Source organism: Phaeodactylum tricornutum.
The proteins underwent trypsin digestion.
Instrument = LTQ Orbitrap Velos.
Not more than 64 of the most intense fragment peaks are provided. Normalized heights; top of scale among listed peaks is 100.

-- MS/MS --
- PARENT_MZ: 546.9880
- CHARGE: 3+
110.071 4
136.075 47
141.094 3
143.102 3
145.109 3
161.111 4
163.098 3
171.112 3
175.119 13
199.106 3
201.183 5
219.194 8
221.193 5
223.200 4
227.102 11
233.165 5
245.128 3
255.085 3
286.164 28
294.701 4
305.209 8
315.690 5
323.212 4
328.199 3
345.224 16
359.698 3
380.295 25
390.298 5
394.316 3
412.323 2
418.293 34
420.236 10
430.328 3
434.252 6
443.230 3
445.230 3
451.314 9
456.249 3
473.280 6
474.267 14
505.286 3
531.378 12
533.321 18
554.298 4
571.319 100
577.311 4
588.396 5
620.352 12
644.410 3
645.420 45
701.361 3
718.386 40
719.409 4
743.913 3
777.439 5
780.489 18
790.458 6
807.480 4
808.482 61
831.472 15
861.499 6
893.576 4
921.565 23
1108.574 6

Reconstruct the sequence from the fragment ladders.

The precursor at m/z 546.9880 with charge 3+ has a neutral mass of 1637.942 Da.

y ions: C-terminus first, starting mass water plus a proton (19.018):
y1 175.119: +156.101 = R
y3 345.224: +170.105 = tentatively A + V, or G + L/I, order unknown
y4 474.267: +129.043 = E
y5 571.319: +97.052 = P
y6 718.386: +147.067 = F
y7 831.472: +113.086 = L/I
y(n) 1108.574: +277.102 = tentatively N + Y, order unknown
Between the last y ion and the whole peptide (MH+): 530.38 = a mass that would fit L/I + L/I, after taking off the terminal +304.21

The b ions, taken from the N-terminus, build up from a proton (1.007):
b1 418.293: +417.286 = L/I with the terminal +304.21
b2 531.378: +113.085 = L/I
b3 588.396: +57.018 = G
b4 645.420: +57.024 = G
b5 808.482: +163.062 = Y
b6 921.565: +113.083 = L/I

Together the steps give (+304.21)-LLGGYLFPE[gap 170.105]R, with each open stretch written as its mass. Each L may be isoleucine.

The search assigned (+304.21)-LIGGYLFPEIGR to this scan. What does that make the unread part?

The gap of 170.105 is IG, calculated 170.106.
The peptide's calculated mass is 1637.945 Da.

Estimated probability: 99%
Peaks accounted for: 571.319: y5 | 808.482: b5 | 136.075: imm(Y) | 645.420: b4 | 718.386: y6 | 418.293: b1 | 286.164: y5^2+ | 921.565: b6 | 780.489: a5 | 345.224: y3 | 831.472: y7 | 474.267: y4 | 175.119: y1 | 531.378: b2 | 227.102: int(PE) | 305.209: cleaved tag | 1108.574: y10 | 588.396: b3 | 390.298: a1 | 893.576: a6 | 554.298: y5-NH3 | 456.249: y4-H2O | 359.698: y6^2+ | 199.106: int(PE-CO) | 701.361: y6-NH3 | 245.128: int(FP) | 328.199: y3-NH3 | 171.112: int(IG)